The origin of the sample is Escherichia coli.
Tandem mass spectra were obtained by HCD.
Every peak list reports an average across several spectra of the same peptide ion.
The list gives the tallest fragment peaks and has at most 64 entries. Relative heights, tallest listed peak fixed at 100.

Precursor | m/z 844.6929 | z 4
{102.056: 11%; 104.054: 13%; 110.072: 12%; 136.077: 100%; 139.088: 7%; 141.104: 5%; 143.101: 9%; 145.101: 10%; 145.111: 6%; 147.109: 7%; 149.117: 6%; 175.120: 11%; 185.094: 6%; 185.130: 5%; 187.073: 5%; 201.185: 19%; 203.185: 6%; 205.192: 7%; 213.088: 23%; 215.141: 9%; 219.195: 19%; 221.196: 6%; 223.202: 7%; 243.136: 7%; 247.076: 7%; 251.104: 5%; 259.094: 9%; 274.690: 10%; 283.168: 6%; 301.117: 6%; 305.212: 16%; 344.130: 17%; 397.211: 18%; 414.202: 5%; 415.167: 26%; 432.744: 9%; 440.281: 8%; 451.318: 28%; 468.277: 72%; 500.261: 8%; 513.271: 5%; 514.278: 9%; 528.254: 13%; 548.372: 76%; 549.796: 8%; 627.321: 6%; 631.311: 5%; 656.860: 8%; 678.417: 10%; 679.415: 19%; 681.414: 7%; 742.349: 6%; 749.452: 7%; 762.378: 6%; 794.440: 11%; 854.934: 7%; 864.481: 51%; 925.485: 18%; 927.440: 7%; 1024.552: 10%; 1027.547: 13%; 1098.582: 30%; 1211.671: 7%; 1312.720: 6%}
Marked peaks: 451.318 (y1 +K[iTRAQ8plex]) | 548.372 (y2 +P) | 274.690 (y2++) | 679.415 (y3 +M) | 794.440 (y4 +D) | 925.485 (y5 +M) | 1024.552 (y6 +V) | 468.277 (b1 +[iTRAQ8plex]-Y) | 678.417 (b3 +PL) | 749.452 (b4 +A) | 864.481 (b5 +D) | 1027.547 (b6 +Y) | 1098.582 (b7 +A) | 1211.671 (b8 +L) | 1312.720 (b9 +T) | 440.281 (a1) | 185.094 (internal PD-CO) | 185.130 (internal LA) | 187.073 (internal AD) | 213.088 (internal PD) | 215.141 (internal LT) | 247.076 (internal DM) | 301.117 (internal DAN) | 344.130 (internal PDM) | 397.211 (internal PLAD) | 414.202 (internal DANL) | 415.167 (internal PDMA) | 528.254 (internal PDMAI) | 627.321 (internal PDMAIV) | 631.311 (internal PLADYA) | 104.054 (M immonium) | 136.077 (Y immonium) | 305.212 (tag ion)
Candidate: [iTRAQ8plex]-YPLADYALTPDMAIVDANLVMDMPK[iTRAQ8plex] (0.99)
Modified residues: an iTRAQ 8-plex tag on the N-terminus and an iTRAQ 8-plex tag on K25
Chemical formula: C138[13C]14H243N33[15N]2O44S3
Monoisotopic mass: 3374.7426 Da
Share of listed intensity explained: 72%
Source protein: Bifunctional aldehyde-alcohol dehydrogenase AdhE (adhE, P0A9Q7)
Residues: 620-644
Taxon: Escherichia coli
Order not shown by the fragments: P2-L3, P10-L19